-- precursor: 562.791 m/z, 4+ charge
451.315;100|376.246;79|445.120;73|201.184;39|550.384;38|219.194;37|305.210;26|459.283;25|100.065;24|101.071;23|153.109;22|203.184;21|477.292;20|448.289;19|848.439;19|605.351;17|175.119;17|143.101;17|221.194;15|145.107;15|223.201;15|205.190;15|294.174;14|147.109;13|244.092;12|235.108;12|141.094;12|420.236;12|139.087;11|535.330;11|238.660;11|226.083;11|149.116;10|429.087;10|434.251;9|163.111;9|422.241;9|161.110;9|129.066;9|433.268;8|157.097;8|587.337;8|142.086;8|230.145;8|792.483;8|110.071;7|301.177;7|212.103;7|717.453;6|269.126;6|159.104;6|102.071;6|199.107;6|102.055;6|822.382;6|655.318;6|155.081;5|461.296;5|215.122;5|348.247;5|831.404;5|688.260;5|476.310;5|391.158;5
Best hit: (+304.21)-ATQQDFENAM(+15.99)NQVK(+304.21)
Certainty: 99%
Modified residues: an iTRAQ 8-plex tag on the N-terminus, oxidation on M10 and an iTRAQ 8-plex tag on K14 | Elemental formula: C81[13C]14H154N26[15N]2O32S | Theoretical neutral mass: 2247.1415 Da | Explained intensity: 38% | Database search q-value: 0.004 | Protein match: Enoyl-CoA delta isomerase 2 (Eci2, Q5XIC0) | Location: 36-49 | Precursor neutral mass: 2247.135 Da | Residues whose order the peaks leave open: Q4-D5, F6-M10, N11-Q12
Annotation: 451.315: y1 +K(+304.21); 550.384: y2 +V; 792.483: y4 +NQ; 376.246: b1 +(+304.21)-A; 477.292: b2 +T; 605.351: b3 +Q; 848.439: b5 +QD; 459.283: b2-H2O; 587.337: b3-H2O; 831.404: b5-NH3; 348.247: a1; 391.158: int. QDF; 101.071: imm(Q); 102.055: imm(E); 305.210: cleaved tag

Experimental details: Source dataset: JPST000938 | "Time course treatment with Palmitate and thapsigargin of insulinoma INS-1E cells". organism=Rattus rattus. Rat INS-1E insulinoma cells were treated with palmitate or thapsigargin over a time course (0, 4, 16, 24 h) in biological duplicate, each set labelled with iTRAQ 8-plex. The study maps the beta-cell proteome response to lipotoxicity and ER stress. Peptides were generated by digestion with trypsin. Tandem mass spectra were obtained on LTQ Orbitrap Velos by means of HCD fragmentation.